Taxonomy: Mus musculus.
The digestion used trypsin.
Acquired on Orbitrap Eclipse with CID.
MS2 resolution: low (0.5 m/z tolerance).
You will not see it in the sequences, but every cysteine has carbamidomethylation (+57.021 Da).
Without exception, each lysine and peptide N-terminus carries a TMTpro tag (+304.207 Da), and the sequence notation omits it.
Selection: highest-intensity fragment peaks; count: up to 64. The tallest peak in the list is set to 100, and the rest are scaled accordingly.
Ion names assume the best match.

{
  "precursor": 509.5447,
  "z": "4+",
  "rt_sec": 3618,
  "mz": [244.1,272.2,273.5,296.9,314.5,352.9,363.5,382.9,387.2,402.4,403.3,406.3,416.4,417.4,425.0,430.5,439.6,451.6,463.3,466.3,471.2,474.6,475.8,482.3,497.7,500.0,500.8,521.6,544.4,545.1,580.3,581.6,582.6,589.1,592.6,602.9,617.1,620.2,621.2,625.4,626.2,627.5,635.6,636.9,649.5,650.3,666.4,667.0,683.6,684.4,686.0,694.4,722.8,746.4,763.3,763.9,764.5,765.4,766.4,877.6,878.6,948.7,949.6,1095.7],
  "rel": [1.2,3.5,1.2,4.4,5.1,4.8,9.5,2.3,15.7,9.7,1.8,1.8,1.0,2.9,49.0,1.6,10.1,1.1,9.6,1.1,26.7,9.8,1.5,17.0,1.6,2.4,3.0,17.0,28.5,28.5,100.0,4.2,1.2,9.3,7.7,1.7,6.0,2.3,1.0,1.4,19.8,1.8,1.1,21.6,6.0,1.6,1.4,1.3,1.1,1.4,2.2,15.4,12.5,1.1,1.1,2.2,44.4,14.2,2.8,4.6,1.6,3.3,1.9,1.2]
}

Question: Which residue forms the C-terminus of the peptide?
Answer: Arginine, i.e. R.

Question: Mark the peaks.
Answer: 272.2 (y2), 352.9 (y3^2), 363.5 (y6^3), 387.2 (y7^3), 402.4 (y4^2), 425.0 (y8^3), 439.6 (b6^2), 463.3 (y9^3), 471.2 (y5^2), 482.3 (y10^3), 521.6 (b2), 544.4 (y6^2 or y12^3), 580.3 (y7^2), 589.1 (b11^3), 592.6 (b3), 617.1 (b9^2), 636.9 (y8^2), 649.5 (b4), 650.3 (b4 isotope), 694.4 (y9^2), 722.8 (y10^2), 764.5 (b5), 765.4 (b5 isotope), 877.6 (b6), 878.6 (b6 isotope), 948.7 (b7), 949.6 (b7 isotope)

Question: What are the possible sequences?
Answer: TDAGDIAFHVKPR
How sure: high, 99%